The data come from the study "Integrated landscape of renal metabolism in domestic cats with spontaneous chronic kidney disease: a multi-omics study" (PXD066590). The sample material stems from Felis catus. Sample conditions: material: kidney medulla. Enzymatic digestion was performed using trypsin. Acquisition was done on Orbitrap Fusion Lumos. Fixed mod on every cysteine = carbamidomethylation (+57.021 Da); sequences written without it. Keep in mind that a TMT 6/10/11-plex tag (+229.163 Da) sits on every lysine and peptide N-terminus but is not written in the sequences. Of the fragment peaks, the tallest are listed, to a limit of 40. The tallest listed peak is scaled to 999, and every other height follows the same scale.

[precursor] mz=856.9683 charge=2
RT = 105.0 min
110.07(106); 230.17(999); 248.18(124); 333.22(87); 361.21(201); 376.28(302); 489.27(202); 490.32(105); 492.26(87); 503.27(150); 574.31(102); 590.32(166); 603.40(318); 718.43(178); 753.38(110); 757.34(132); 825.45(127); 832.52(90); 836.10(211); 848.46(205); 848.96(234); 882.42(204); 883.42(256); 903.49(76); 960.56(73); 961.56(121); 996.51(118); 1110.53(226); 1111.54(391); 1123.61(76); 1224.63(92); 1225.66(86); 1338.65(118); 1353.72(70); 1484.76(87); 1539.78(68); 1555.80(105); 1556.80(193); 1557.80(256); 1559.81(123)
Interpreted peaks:
- y1, 376.28
- y2, 490.32
- y3, 603.40
- y4, 718.43
- y6, 960.56
- y7, 1123.61
- b1, 361.21
- b2, 489.27
- b3, 590.32
- b4, 753.38
- b5, 882.42
- b7, 1110.53
- a1, 333.22
- p-NH3^2, 848.46
- cleaved tag, 230.17
- p-NH3^2 13C, 848.96
Matches:
* MQTYEIDLNK, confident
Elemental formula: C70[13C]8H127N15[15N]2O23S | Calculated mass: 1711.9221 Da | Precursor mass error: -0.0 ppm | Explained intensity: 53% | Bonds covered: 9 of 9 | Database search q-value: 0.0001 | Source protein: Succinate dehydrogenase [ubiquinone] iron-sulfur subunit, mitochondrial (SDHB, A0ABI7ZAK4) | Protein positions: 59-68 | Organism: Felis catus | Measured neutral mass: 1711.922 Da | Stretches of unproven order: none